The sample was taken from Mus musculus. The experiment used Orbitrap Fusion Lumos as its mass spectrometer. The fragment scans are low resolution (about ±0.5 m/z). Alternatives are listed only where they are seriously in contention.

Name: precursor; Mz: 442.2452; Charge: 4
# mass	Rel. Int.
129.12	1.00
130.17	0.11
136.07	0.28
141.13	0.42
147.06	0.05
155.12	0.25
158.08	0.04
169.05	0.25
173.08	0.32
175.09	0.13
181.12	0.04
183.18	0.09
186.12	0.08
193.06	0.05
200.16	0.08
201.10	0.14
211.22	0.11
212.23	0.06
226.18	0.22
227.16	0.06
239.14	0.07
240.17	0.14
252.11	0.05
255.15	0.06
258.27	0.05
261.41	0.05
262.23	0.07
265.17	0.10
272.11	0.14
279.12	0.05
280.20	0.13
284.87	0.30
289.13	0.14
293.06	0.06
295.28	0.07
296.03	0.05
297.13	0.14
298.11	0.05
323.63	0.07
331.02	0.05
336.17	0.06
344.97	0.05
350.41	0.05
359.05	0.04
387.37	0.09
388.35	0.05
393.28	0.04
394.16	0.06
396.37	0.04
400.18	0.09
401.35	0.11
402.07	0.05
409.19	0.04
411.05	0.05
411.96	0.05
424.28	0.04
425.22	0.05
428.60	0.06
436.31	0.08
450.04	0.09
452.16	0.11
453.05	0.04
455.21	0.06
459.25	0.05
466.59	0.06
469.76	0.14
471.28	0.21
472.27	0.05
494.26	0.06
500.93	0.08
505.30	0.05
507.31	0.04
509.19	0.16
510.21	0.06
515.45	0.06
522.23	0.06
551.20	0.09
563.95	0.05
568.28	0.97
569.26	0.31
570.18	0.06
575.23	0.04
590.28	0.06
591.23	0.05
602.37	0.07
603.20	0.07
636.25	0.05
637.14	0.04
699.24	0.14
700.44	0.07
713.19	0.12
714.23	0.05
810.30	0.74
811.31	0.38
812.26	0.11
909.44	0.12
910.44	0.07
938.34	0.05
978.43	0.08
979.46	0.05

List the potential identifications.
APPAKPKS[+79.9663]PLMPAKPR
Confidence: 0.99
Also possible: none close

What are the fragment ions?
y5 = 568.28 | a2 = 141.13 | y5 isotope = 569.26 | y5++ = 284.87 | b2 = 169.05 | y4 = 471.28 | y6 or b14-H3PO4++ = 699.24 | y2 = 272.11 | y1 = 175.09 | y8 = 909.44 | y3 = 400.18 | y5-NH3 or b11-H3PO4++ = 551.20 | y13+++ or y14-H3PO4+++ = 500.93 | y8 isotope = 910.44 | y8++ = 455.21 | y4 isotope = 472.27 | y1-NH3 = 158.08

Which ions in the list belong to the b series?
b2.

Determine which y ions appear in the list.
y1, y2, y3, y4, y5 and y8.

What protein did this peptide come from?
Myelin-associated oligodendrocyte basic protein (Mobp, Q9D2P8), residues 91 to 106.

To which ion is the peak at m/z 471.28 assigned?
m/z 471.28 is assigned as y4, that is, the last 4 residues (AKPR), charge 1+.